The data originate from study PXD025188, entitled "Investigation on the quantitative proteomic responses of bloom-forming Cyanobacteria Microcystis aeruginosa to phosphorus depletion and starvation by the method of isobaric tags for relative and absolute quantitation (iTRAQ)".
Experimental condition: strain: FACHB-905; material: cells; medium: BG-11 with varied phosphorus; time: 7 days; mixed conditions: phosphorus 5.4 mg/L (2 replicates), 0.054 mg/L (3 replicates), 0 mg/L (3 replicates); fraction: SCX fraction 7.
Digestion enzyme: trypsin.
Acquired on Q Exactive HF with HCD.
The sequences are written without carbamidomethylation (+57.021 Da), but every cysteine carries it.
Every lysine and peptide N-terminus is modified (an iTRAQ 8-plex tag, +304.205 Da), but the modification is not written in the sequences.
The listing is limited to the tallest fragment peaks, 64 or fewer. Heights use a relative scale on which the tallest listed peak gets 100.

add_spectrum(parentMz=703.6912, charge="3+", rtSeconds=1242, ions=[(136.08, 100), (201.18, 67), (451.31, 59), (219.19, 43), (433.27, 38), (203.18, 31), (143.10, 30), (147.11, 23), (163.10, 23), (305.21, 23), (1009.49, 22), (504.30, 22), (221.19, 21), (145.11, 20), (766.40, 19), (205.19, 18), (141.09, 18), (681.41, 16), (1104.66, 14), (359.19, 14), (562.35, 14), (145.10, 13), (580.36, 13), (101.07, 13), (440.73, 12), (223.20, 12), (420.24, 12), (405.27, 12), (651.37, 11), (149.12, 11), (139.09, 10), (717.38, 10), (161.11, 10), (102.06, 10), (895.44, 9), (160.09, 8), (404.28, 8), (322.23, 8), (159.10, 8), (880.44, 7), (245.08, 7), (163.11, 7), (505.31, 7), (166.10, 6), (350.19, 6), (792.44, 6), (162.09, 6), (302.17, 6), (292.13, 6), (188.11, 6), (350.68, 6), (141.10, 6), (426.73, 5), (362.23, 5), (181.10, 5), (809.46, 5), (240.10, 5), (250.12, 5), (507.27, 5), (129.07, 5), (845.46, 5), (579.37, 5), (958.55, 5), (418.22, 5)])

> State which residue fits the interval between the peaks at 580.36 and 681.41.
The step is 101.05; threonine (T) has residue mass 101.05 and matches it.

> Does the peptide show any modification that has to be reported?
Modifications to report: none.

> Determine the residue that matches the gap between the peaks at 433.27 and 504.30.
The match is alanine (A): gap 71.03, residue mass 71.04.

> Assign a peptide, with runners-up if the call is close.
QAFDENYQQTEK
Confidence: 99%

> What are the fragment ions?
101.07 is immonium Q, 102.06 is immonium E, 136.08 is immonium Y, 305.21 is intact tag, 405.27 is a1, 433.27 is b1, 451.31 is y1, 504.30 is b2, 562.35 is y2-H2O, 580.36 is y2, 651.37 is b3, 681.41 is y3, 766.40 is b4, 792.44 is y4-NH3, 809.46 is y4, 895.44 is b5, 1009.49 is b6

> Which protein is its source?
gluconokinase (MAE_38500, B0JPU8), residues 162 to 173.

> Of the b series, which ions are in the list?
b1, b2, b3, b4, b5 and b6.